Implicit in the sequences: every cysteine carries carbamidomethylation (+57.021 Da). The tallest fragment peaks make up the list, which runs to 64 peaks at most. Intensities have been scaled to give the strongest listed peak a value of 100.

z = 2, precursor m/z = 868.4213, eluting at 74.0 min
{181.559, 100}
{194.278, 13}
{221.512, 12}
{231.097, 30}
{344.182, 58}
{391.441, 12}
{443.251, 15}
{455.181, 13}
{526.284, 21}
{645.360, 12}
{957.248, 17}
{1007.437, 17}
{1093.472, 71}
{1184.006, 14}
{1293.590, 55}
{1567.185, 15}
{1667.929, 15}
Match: TELVSISSSEDEGNLR (confidence 90%)
Modified residues: none | Formula: C70H118N20O31 | Theoretical neutral mass: 1734.8272 Da | Precursor error: +0.5 ppm | Explained intensity: 47% | Bonds covered: 4 of 15 | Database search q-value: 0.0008 | Source protein: Microtubule-actin cross-linking factor 1, isoforms 1/2/3/4 (Macf1, Q9QXZ0) | Residues: 572-587 | Taxon: Mus musculus | Stretches of unproven order: T1-E2, S5-I6, S7-R16
Annotation:
y(10) 1093.47
b(3) 344.18
y(12) 1293.59
b(2) 231.10
b(4) 443.25

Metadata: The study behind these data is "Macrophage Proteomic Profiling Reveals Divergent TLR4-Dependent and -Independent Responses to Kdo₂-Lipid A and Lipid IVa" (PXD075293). The sample comes from Mus musculus. Proteolysis was carried out with trypsin. Mass spectrometer LTQ Orbitrap Elite, fragmentation HCD.